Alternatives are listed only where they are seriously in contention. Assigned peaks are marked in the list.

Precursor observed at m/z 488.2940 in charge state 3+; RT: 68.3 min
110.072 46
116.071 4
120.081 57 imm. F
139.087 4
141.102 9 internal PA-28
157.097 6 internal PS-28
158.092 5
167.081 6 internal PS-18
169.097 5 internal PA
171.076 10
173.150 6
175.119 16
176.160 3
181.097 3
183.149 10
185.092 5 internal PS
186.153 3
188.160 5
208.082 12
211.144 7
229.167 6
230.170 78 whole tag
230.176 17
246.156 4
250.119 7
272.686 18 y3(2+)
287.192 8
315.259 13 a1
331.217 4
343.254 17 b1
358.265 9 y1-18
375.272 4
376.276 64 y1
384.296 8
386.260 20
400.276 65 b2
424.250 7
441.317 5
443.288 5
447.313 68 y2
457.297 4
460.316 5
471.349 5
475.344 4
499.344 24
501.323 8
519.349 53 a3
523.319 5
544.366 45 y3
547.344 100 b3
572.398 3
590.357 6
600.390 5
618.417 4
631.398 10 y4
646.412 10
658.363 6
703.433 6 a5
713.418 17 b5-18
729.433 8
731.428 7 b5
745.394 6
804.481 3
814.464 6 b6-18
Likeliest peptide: [TMT6plex]-IGFPSTSPAK[TMT6plex] (prob. 0.99)
Formula: C62[13C]8H113N13[15N]2O18 | Precursor error: +0.3 ppm | Intensity explained: 66% | Bond coverage: 8 of 9 | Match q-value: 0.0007 | Source protein: CAP-Gly domain-containing linker protein 2 (CLIP2, Q9UDT6)
Likely interfering peptide: [TMT6plex]-GVLFASGQNLAR, 3+, precursor 487.95. Ions: 175.119 [y1], 246.156 [y2], 386.260 [b2], 499.344 [b3], 646.412 [b4], 658.363 [y6], 745.394 [y7], 804.481 [b6]

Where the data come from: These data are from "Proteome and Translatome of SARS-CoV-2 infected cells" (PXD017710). Source organism: Homo sapiens. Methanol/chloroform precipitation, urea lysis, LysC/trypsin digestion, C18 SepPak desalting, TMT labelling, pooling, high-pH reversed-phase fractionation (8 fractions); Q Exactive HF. Sample details: run type: fraction series; material: cells; fraction: 7. Proteins were subjected to digestion with trypsin. Fragment spectra were generated by HCD and measured on Q Exactive HF.